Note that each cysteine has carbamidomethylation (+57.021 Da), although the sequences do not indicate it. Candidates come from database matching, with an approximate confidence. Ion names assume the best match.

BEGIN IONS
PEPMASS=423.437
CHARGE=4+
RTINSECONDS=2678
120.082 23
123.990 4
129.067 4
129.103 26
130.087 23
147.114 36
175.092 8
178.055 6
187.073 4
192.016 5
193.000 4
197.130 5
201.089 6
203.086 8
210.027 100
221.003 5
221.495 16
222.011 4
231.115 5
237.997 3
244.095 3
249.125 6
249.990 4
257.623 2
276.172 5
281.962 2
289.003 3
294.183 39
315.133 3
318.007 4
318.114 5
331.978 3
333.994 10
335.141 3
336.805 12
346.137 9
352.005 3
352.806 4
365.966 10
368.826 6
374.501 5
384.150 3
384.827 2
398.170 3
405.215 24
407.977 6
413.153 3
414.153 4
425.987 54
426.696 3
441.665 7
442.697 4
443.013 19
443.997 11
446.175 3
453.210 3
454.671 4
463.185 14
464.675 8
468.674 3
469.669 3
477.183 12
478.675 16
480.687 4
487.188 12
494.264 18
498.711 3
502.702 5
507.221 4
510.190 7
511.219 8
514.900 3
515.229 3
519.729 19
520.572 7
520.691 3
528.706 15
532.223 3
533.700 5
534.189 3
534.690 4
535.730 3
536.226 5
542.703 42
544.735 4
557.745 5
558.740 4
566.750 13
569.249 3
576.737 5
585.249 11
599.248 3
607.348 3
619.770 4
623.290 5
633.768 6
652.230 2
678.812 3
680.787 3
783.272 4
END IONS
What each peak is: 120.08 (F immonium), 129.10 (y(1)-H2O), 130.09 (y(1)-NH3), 147.11 (y(1)), 175.09 (a(2)), 203.09 (b(2)), 276.17 (y(2)-H2O), 294.18 (y(2)), 315.13 (internal-ADQ), 318.11 (b(3)), 405.22 (y(3)-H2O), 446.18 (b(4)), 494.26 (y(4)), 507.22 (y(8)-H2O++), 510.19 (internal-QLTE[Cation:Ca]), 557.75 (y(9)-H2O++), 566.75 (y(9)++), 607.35 (y(5)), 623.29 (y(10)++), 678.81 (y(11)-NH3++)
Candidates, best first:
#1 MADQLTEEQIAEFK + a calcium ion in place of two protons (+37.947 Da) (site open) (90%)
Measured neutral mass: 1689.719 Da

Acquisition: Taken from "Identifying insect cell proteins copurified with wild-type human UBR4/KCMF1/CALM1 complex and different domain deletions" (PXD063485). The sample originates from Trichoplusia ni. Peptides were generated by digestion with trypsin. Fragment spectra were generated by HCD and measured on Orbitrap Exploris 480.